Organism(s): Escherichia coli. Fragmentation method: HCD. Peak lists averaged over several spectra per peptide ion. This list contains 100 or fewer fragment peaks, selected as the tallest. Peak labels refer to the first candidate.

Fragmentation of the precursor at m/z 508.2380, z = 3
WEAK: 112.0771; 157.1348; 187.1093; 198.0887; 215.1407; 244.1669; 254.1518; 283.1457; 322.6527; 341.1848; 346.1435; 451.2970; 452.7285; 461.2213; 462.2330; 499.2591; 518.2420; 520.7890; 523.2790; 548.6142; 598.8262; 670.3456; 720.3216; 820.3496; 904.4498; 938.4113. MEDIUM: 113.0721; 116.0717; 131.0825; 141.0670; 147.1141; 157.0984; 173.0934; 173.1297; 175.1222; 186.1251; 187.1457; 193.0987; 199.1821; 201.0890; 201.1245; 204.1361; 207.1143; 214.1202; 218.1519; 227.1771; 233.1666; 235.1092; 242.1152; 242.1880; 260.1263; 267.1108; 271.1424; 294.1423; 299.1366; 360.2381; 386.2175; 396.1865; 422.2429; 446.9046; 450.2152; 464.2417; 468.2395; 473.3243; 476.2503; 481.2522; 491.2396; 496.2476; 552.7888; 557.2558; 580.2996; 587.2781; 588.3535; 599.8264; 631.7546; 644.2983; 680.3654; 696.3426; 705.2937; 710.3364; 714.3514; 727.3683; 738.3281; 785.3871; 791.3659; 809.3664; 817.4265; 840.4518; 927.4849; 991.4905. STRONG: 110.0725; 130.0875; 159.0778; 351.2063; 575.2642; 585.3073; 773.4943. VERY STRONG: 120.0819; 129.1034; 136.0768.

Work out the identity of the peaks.
147.1141: y1+ | 204.1361: y2+ | 351.2063: y3+ | 422.2429: y4+ | 585.3073: y5+ | 714.3514: y6+ | 785.3871: y7+ | 461.2213: b5+ | 518.2420: b6+ | 575.2642: b7+ | 738.3281: b8+ | 809.3664: b9+ | 938.4113: b10+ | 129.1034: y1-H2O+ | 130.0875: y1-NH3+ | 186.1251: y2-H2O+ | 187.1093: y2-NH3+ | 696.3426: y6-H2O+ | 557.2558: b7-H2O+ | 720.3216: b8-H2O+ | 710.3364: a8+ | 120.0819: imm F | 136.0768: imm Y

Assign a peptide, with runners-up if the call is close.
KSGGMGGYAEYAFGK (confidence 0.99)

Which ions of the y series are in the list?
y1, y2, y3, y4, y5, y6 and y7.

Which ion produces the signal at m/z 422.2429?
The ion at m/z 422.2429 is y4+, corresponding to the last 4 residues (AFGK), charge 1+.

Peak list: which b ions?
b5, b6, b7, b8, b9 and b10.

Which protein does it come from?
Putrescine transporter PotE (potE, P0AAF1), residues 68 to 82.